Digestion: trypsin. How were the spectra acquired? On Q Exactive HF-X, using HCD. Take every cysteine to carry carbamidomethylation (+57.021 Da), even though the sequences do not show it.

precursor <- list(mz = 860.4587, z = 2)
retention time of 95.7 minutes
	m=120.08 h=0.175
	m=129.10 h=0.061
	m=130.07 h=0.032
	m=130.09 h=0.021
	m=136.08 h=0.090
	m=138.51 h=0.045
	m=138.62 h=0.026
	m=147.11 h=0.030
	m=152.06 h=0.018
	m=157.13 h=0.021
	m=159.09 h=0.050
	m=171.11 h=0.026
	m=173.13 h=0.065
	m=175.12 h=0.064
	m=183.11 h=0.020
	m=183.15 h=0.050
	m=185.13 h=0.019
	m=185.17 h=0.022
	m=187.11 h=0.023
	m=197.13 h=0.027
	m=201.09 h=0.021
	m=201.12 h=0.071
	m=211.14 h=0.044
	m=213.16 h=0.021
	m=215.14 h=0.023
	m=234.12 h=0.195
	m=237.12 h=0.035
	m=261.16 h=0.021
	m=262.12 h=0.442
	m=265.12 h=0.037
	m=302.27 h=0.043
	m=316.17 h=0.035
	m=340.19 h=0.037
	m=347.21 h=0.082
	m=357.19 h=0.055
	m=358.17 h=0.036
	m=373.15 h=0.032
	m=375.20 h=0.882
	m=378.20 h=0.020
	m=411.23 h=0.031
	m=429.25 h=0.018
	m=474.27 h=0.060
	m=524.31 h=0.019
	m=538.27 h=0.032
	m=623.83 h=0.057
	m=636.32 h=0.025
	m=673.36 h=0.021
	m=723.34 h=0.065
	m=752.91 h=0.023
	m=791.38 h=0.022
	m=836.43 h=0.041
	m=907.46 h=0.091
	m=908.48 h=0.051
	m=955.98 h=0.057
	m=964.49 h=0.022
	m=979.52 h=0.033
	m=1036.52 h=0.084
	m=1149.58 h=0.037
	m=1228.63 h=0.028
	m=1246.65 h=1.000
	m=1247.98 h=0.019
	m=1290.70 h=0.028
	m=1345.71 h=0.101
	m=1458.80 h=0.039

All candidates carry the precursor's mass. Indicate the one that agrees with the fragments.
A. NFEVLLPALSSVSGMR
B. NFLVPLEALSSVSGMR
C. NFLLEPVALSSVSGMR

B: NFLVPLEALSSVSGMR.

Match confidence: 0.99
Ions assigned: {"imm. F": 120.08, "int. AL-CO": 157.13, "int. LS-CO": 173.13, "y1": 175.12, "int. LS-H2O": 183.11, "int. PL-CO": 183.15, "int. AL": 185.13, "int. LV-CO": 185.17, "int. SV": 187.11, "int. VP": 197.13, "int. EA": 201.09, "int. LS": 201.12, "int. PL": 211.14, "int. LV": 213.16, "a2": 234.12, "int. FL": 261.16, "b2": 262.12, "int. PLE": 340.19, "a3": 347.21, "b3-H2O": 357.19, "b3-NH3": 358.17, "b3": 375.20, "int. PLEA": 411.23, "b4": 474.27, "int. PLEAL": 524.31, "y12++": 623.83, "y6": 636.32, "y13++": 673.36, "y7": 723.34, "y8": 836.43, "y9": 907.46, "y10": 1036.52, "y11": 1149.58, "y12-H2O": 1228.63, "y12": 1246.65, "y13": 1345.71, "y14": 1458.80}